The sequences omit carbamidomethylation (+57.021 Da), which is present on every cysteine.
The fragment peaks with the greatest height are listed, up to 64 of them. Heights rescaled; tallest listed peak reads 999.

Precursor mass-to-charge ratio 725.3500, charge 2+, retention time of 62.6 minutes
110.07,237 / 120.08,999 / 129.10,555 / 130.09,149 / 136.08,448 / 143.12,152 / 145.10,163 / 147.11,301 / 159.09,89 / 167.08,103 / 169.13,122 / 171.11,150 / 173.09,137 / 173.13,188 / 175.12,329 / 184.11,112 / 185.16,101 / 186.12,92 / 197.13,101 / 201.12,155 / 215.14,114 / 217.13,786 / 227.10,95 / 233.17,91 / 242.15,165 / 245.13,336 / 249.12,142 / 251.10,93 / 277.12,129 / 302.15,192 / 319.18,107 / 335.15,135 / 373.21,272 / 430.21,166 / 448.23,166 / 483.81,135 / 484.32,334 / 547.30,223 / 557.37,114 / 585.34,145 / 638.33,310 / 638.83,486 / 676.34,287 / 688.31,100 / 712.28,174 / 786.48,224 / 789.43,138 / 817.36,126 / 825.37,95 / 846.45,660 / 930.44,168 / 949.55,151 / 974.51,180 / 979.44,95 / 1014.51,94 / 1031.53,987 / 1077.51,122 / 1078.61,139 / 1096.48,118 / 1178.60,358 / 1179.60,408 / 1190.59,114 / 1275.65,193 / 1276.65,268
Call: QMLFLEAEDPEK
Estimated confidence: 90%
Formula: C64H100N14O22S
Monoisotopic mass: 1448.6857 Da
Mass error: -0.2 ppm
Observed mass: 1448.685 Da
Stretches of unproven order: Q1-M2, L3-F4, A7-D9, P10-E11
Interpreted peaks:
147.11: y1
373.21: y3
688.31: y6
817.36: y7
930.44: y8
1190.59: y10
129.10: y1-H2O
130.09: y1-NH3
120.08: Imm-F

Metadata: The protease here was trypsin. Instrument and fragmentation method: Orbitrap Exploris 480, HCD.